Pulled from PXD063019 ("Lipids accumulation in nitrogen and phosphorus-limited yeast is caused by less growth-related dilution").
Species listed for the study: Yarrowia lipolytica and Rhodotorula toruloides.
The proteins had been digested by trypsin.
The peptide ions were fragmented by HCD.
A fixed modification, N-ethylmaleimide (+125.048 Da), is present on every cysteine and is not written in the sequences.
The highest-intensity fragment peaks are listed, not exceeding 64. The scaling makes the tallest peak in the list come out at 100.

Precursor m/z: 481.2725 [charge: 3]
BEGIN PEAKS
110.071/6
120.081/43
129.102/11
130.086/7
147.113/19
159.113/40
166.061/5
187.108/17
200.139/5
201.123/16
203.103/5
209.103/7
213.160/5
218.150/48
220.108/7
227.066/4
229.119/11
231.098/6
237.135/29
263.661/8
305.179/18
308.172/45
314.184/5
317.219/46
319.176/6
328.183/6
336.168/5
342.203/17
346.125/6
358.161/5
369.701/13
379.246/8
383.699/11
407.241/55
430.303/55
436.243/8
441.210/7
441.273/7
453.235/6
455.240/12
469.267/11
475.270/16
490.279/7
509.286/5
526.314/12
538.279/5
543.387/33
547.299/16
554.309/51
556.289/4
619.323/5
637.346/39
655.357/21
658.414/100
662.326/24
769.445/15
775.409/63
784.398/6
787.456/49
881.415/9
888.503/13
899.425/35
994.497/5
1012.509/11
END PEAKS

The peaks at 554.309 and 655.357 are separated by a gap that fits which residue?
The match is threonine (T): gap 101.048, residue mass 101.048.

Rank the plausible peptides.
VHAVFTEDLLVAK
Reliability: almost certain

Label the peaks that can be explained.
{"immonium H": 110.071, "immonium F": 120.081, "y1-H2O": 129.102, "y1-NH3": 130.086, "y1": 147.113, "y3++": 159.113, "y2-H2O": 200.139, "y2-NH3": 201.123, "internal-TE-CO": 203.103, "internal-HA": 209.103, "internal-LV": 213.160, "y2": 218.150, "internal-DL": 229.119, "internal-TE": 231.098, "b2": 237.135, "b3": 308.172, "y3": 317.219, "b6-H2O++": 319.176, "b6++": 328.183, "internal-DLL": 342.203, "internal-TED": 346.125, "internal-EDL": 358.161, "a4": 379.246, "b7-H2O++": 383.699, "b4": 407.241, "y4": 430.303, "y8-NH3++": 436.243, "b8-H2O++": 441.210, "internal-DLLV": 441.273, "internal-HAVF": 455.240, "precursor-H2O+++": 475.270, "y9-H2O++": 509.286, "a5": 526.314, "y5": 543.387, "b5": 554.309, "b6-H2O": 637.346, "b6": 655.357, "y6": 658.414, "y7-H2O": 769.445, "b7": 784.398, "y7": 787.456, "b8-H2O": 881.415, "y8": 888.503, "b8": 899.425, "b9-H2O": 994.497, "b9": 1012.509}

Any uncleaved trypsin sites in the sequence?
There are none.

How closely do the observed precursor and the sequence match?
Taking 481.2732 as the calculated m/z, the error equals -1.4 ppm.

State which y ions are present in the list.
y1, y2, y3, y4, y5, y6, y7 and y8.